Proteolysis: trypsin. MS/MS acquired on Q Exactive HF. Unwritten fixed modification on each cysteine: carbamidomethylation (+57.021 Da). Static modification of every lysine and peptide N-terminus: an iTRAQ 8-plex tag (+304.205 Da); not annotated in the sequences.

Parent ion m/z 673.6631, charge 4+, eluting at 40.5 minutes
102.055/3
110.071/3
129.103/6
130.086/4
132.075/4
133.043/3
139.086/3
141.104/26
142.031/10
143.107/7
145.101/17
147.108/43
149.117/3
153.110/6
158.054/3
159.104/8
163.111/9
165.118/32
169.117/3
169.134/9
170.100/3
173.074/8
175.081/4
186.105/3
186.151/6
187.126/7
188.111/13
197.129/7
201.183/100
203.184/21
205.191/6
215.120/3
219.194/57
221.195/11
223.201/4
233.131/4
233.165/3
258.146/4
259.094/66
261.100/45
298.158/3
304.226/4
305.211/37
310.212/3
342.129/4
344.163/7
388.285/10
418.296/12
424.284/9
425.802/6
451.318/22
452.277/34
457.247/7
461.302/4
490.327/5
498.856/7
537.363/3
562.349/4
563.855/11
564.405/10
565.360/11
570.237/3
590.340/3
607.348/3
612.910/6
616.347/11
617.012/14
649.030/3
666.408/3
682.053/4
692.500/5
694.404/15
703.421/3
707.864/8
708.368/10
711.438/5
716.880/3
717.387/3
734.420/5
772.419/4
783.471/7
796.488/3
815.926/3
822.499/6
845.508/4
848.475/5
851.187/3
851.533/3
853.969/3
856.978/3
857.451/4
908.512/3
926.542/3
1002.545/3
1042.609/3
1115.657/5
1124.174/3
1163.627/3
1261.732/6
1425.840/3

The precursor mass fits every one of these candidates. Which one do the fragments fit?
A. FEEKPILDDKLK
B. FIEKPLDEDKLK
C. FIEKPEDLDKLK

Final answer: C, FIEKPEDLDKLK.

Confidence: 99%
Marked peaks: 102.055 imm. E | 305.211 cleaved tag | 424.284 a1 | 451.318 y1 | 452.277 b1 | 498.856 y3²⁺ | 537.363 a2 | 563.855 b4²⁺ | 564.405 y2 | 565.360 b2 | 612.910 y5²⁺ | 666.408 a3 | 694.404 b3 | 734.420 b7²⁺ | 783.471 y8²⁺ | 848.475 b9²⁺